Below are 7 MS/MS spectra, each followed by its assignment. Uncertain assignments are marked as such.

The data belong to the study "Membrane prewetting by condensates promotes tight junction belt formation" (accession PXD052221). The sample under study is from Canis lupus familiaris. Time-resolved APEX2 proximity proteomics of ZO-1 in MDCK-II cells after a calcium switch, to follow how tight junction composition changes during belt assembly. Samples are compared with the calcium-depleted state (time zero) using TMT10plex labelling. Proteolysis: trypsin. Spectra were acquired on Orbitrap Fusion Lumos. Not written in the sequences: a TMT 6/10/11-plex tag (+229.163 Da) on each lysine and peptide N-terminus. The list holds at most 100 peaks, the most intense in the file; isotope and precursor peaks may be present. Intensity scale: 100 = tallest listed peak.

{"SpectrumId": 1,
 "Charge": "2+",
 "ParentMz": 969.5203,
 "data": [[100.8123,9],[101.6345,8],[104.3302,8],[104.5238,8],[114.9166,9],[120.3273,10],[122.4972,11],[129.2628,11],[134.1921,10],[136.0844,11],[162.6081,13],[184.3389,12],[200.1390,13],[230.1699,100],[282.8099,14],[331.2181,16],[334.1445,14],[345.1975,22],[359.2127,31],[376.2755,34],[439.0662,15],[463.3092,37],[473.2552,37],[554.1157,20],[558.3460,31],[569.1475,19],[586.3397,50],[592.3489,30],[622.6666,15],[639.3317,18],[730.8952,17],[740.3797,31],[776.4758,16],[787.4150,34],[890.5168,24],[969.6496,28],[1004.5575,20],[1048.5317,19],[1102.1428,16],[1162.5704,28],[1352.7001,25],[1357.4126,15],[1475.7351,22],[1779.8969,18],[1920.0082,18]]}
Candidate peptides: {"ENISNFNNALESK": 0.99}
Precursor mass error: +0.0 ppm | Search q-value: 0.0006 | Peptide ends: one end was not made by the enzyme
Ions assigned: {"376.2755": "y(1)", "463.3092": "y(2)", "592.3489": "y(3)", "776.4758": "y(5)", "890.5168": "y(6)", "1004.5575": "y(7)", "1352.7001": "y(10)", "359.2127": "b(1)", "473.2552": "b(2)", "586.3397": "b(3)", "787.4150": "b(5)", "1048.5317": "b(7)", "1162.5704": "b(8)", "1475.7351": "b(11)", "331.2181": "a(1)", "558.3460": "a(3)", "230.1699": "cleaved tag"}

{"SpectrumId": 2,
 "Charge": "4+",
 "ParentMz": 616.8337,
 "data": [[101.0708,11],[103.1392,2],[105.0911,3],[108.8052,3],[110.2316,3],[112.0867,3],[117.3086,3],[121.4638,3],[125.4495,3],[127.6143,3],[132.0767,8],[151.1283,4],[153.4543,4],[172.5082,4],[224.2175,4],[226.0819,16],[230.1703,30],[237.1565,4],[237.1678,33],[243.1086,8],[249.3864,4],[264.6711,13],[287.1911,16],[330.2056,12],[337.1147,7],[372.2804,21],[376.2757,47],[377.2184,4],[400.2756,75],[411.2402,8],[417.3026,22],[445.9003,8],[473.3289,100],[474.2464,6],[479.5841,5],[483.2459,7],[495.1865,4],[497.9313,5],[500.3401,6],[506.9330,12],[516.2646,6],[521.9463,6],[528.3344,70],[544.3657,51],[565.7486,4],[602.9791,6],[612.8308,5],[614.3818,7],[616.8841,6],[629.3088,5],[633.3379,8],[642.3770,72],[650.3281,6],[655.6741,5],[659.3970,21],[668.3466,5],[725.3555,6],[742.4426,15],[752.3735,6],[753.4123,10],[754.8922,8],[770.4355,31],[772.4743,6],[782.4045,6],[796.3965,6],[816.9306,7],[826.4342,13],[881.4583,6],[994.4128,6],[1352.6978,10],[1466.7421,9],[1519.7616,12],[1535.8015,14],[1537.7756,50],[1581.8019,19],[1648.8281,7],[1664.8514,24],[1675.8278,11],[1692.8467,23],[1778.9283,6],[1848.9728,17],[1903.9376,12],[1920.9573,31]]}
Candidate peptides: {"GLQNQIANSGLTVELDAPK + a calcium ion in place of two protons (+37.947 Da) (site open)": 0.90}
Ions assigned: {"376.2757": "y(1)", "473.3289": "y(2)", "237.1678": "y(2)++", "544.3657": "y(3)", "659.3970": "y(4)", "772.4743": "y(5)", "1581.8019": "y(13)", "287.1911": "b(1)", "400.2756": "b(2)", "528.3344": "b(3)", "642.3770": "b(4)", "770.4355": "b(5)", "1692.8467": "b(14)", "1920.9573": "b(16)", "782.4045": "y(13)-H2O++", "753.4123": "b(5)-NH3", "1675.8278": "b(14)-NH3", "1903.9376": "b(16)-NH3", "372.2804": "a(2)", "500.3401": "a(3)", "614.3818": "a(4)", "742.4426": "a(5)", "1664.8514": "a(14)", "243.1086": "internal-QN", "101.0708": "Imm-Q", "230.1703": "cleaved tag"}

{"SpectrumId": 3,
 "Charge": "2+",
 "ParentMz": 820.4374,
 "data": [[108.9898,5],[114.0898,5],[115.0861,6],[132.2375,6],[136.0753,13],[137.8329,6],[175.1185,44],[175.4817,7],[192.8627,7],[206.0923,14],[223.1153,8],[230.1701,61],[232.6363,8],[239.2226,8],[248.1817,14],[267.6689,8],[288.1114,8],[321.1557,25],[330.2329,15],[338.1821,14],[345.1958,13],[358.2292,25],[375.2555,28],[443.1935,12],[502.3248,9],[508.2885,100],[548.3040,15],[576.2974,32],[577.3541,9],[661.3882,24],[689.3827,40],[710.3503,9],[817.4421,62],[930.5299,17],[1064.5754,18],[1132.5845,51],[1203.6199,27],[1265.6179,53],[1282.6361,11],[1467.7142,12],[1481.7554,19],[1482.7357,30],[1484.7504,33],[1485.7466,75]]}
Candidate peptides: {"QW[+31.9898]IQISDAVYR": 0.90}
Precursor mass error: +2.1 ppm | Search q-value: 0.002 | Taxon: Canis lupus
Ions assigned: {"175.1185": "y(1)", "338.1821": "y(2)", "508.2885": "y(4)", "710.3503": "y(6)", "1064.5754": "y(9)", "1282.6361": "y(10)", "358.2292": "b(1)", "576.2974": "b(2)", "689.3827": "b(3)", "817.4421": "b(4)", "930.5299": "b(5)", "1132.5845": "b(7)", "1203.6199": "b(8)", "321.1557": "y(2)-NH3", "1265.6179": "y(10)-NH3", "330.2329": "a(1)", "548.3040": "a(2)", "661.3882": "a(3)", "136.0753": "Imm-Y", "230.1701": "cleaved tag"}

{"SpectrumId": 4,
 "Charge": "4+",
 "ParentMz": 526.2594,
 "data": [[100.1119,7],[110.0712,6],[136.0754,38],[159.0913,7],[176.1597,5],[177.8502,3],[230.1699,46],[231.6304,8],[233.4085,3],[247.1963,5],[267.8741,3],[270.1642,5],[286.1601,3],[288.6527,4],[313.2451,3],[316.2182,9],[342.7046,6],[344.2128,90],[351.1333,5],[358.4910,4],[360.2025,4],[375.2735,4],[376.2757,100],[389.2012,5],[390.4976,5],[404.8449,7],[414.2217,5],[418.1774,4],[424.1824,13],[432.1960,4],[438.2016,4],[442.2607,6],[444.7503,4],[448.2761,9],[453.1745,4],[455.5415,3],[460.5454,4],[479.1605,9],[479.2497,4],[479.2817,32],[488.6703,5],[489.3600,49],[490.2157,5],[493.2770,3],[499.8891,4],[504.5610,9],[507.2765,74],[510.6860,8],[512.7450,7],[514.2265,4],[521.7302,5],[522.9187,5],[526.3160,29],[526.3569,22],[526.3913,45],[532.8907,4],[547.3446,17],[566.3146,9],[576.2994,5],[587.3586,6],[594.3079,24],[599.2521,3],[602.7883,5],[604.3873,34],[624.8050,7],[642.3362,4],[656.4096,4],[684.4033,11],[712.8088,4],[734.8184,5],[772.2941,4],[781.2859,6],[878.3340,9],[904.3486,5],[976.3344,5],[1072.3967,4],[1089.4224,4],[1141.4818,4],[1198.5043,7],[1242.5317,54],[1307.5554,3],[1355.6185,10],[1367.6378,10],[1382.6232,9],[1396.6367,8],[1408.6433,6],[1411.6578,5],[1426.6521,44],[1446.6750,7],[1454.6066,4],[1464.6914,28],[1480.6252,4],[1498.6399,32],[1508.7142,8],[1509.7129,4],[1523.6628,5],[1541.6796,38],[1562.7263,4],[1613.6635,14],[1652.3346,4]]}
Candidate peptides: {"NYSPYYNTIDDLK + a calcium ion in place of two protons (+37.947 Da) (site open)": 0.90}
Taxon: Homo sapiens
Ions assigned: {"376.2757": "y(1)", "489.3600": "y(2)", "604.3873": "y(3)", "624.8050": "y(8)++", "1411.6578": "y(9)", "1508.7142": "y(10)", "344.2128": "b(1)", "507.2765": "b(2)", "594.3079": "b(3)", "1498.6399": "b(10)", "1613.6635": "b(11)", "587.3586": "y(3)-NH3", "576.2994": "b(3)-H2O", "1480.6252": "b(10)-H2O", "316.2182": "a(1)", "479.2817": "a(2)", "566.3146": "a(3)", "136.0754": "Imm-Y", "230.1699": "cleaved tag", "1509.7129": "y(10) isotope"}

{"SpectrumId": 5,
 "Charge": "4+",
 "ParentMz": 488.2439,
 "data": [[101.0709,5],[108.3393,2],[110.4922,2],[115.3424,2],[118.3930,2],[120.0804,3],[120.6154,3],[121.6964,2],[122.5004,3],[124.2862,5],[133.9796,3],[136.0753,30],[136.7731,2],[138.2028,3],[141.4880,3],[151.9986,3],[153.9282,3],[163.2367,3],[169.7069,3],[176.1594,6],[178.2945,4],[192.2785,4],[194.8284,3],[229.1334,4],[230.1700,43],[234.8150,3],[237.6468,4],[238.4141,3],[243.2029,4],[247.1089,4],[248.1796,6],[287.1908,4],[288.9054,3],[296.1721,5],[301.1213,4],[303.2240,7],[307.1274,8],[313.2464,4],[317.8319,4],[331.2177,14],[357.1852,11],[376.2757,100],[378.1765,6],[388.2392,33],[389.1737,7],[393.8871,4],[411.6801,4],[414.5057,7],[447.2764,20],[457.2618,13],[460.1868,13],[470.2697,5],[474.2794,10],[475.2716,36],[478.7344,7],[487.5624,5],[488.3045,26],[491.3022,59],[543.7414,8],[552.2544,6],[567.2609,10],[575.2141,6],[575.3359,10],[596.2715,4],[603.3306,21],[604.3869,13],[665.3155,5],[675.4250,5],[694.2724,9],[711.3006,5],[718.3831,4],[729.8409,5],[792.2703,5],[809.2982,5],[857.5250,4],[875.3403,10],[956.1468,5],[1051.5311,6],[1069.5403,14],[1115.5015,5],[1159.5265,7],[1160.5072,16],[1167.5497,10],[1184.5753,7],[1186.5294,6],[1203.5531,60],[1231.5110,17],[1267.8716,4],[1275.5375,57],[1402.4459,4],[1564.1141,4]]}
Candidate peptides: no confident match

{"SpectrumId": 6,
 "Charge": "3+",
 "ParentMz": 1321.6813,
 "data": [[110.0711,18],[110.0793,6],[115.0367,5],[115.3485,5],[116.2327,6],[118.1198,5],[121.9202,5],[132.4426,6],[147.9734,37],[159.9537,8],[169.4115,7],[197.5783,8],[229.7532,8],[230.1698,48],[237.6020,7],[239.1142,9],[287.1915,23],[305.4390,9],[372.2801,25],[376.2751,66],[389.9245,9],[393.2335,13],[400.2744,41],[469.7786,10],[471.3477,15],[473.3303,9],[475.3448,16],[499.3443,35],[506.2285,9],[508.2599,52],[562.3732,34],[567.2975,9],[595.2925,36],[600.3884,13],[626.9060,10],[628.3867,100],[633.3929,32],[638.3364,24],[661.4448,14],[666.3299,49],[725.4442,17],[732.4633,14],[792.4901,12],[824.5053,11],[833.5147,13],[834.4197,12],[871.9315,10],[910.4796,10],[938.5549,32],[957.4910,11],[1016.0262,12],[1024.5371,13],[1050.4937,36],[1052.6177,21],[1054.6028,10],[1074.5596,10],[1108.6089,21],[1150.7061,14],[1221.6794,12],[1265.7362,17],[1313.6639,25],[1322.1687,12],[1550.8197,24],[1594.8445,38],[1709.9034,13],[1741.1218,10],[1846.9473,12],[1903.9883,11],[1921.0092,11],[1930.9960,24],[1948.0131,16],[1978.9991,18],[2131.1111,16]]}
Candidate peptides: {"GLVEPVNIVDNGDGTHTVTYTPSQEGPYMVSVK as its M+1 isotope": 0.99}
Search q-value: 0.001 | Taxon: Canis lupus
Ions assigned: {"376.2751": "y(1)", "475.3448": "y(2)", "562.3732": "y(3)", "661.4448": "y(4)", "792.4901": "y(5)", "1052.6177": "y(7)", "1550.8197": "y(12)", "287.1915": "b(1)", "400.2744": "b(2)", "499.3443": "b(3)", "628.3867": "b(4)", "725.4442": "b(5)", "824.5053": "b(6)", "938.5549": "b(7)", "1150.7061": "b(9)", "1265.7362": "b(10)", "1709.9034": "b(15)", "1846.9473": "b(16)", "1948.0131": "b(17)", "1074.5596": "b(19)++", "1930.9960": "b(17)-NH3", "2131.1111": "b(19)-NH3", "372.2801": "a(2)", "471.3477": "a(3)", "600.3884": "a(4)", "239.1142": "internal-TH", "110.0711": "Imm-H", "230.1698": "cleaved tag"}

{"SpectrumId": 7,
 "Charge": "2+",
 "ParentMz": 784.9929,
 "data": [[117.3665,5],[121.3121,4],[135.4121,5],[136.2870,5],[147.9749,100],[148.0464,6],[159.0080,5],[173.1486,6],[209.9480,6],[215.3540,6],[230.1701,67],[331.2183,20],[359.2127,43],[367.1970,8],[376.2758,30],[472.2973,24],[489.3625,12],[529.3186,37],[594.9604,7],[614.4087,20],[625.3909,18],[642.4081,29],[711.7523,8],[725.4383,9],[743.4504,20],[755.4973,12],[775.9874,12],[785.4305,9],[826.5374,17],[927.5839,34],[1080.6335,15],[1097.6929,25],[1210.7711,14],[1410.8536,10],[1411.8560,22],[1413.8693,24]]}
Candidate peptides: {"ELGITALH[+15.9949]IK": 0.75, "anything else": 0.25}
Ions assigned: {"376.2758": "y(1)", "489.3625": "y(2)", "755.4973": "y(4)", "826.5374": "y(5)", "1097.6929": "y(8)", "1210.7711": "y(9)", "359.2127": "b(1)", "472.2973": "b(2)", "529.3186": "b(3)", "642.4081": "b(4)", "743.4504": "b(5)", "1080.6335": "b(8)", "625.3909": "y(3)-NH3", "725.4383": "b(5)-H2O", "331.2183": "a(1)", "614.4087": "a(4)", "775.9874": "prec-H2O++", "230.1701": "cleaved tag"}